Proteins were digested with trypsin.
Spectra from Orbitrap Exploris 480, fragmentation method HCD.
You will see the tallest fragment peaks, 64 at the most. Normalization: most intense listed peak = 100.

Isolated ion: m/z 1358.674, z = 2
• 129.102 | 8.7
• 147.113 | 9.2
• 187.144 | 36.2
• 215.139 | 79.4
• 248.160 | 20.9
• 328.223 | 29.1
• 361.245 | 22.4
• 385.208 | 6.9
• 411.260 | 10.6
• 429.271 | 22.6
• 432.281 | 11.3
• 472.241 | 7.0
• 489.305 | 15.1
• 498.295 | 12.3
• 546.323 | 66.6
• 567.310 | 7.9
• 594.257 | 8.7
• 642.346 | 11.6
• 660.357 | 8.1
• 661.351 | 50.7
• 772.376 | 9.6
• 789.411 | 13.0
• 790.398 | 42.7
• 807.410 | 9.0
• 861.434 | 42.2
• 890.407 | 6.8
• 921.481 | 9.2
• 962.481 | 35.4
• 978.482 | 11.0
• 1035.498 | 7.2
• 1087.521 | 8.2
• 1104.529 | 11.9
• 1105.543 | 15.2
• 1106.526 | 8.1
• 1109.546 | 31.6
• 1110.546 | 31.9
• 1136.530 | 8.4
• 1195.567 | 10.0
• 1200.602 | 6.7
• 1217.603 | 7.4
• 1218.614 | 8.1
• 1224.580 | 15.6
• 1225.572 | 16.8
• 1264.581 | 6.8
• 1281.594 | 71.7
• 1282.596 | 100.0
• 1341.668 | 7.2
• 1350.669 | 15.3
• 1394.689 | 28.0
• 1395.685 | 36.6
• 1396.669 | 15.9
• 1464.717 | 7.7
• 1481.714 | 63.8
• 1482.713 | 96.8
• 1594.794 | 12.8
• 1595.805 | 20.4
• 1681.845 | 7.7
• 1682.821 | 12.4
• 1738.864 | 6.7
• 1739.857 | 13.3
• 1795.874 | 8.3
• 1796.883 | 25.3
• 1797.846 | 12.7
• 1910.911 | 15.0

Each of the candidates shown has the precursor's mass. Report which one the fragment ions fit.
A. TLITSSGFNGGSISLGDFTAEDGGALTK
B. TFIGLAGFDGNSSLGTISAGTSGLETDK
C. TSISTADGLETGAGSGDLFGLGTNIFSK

Option A, TLITSSGFNGGSISLGDFTAEDGGALTK.

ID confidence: 99%
What each peak is: 1282.60 is y(13) isotope, 1482.71 is y(15) isotope, 215.14 is b(2), 1281.59 is y(13), 546.32 is y(6), 1481.71 is y(15), 661.35 is y(7), 790.40 is y(8), 861.43 is y(9), 1395.69 is y(14) isotope, 187.14 is a(2), 962.48 is y(10), 1110.55 is y(11) isotope, 1109.55 is y(11), 328.22 is b(3), 1394.69 is y(14), 429.27 is b(4), 361.25 is y(3), 248.16 is y(2), 1595.81 is y(16) isotope, 1224.58 is y(12), 489.31 is y(5), 1739.86 is y(18) isotope, 789.41 is b(8)-H2O, 1594.79 is y(16), 498.30 is b(5)-H2O, 1104.53 is b(12)-H2O, 642.35 is b(7)-H2O, 432.28 is y(4), 978.48 is b(10), 411.26 is b(4)-H2O, 772.38 is y(8)-H2O, 921.48 is b(9), 147.11 is y(1), 129.10 is y(1)-H2O, 1795.87 is y(19), 660.36 is b(7), 1218.61 is b(13)-NH3, 1681.85 is y(17), 1217.60 is b(13)-H2O, 1035.50 is b(11), 1264.58 is y(13)-NH3, 1738.86 is y(18)